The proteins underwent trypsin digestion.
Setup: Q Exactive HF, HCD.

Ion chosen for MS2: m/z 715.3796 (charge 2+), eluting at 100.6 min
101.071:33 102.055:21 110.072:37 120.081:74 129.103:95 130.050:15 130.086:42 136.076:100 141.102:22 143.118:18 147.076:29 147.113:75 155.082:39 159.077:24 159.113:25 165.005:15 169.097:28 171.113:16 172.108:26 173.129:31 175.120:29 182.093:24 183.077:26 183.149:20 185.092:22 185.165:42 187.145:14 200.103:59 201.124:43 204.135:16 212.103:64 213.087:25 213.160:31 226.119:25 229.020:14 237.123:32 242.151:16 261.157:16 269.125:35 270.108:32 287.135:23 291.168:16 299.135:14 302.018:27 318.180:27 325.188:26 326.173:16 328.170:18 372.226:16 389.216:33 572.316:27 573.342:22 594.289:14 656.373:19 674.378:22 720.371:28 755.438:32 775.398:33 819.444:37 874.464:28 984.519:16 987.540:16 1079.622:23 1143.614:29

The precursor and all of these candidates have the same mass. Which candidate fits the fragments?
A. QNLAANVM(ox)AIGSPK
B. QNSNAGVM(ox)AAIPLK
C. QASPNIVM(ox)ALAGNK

The answer is C.

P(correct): 0.99
Identified fragments: {"101.07": "a1+", "129.10": "y1-H2O+", "130.09": "y1-NH3+", "147.11": "y1+", "172.11": "a2+", "182.09": "b2-H2O+", "183.08": "b2-NH3+", "200.10": "b2+", "242.15": "int LAG", "261.16": "y2+", "269.13": "b3-H2O+", "270.11": "b3-NH3+", "287.14": "b3+", "299.14": "int SPN", "318.18": "y3+", "325.19": "int PNI", "389.22": "y4+", "572.32": "y11++", "573.34": "y6+", "594.29": "b6-NH3+", "656.37": "y7-CH4SO+", "720.37": "y7+", "819.44": "y8+", "1079.62": "y11-CH4SO+", "1143.61": "y11+"}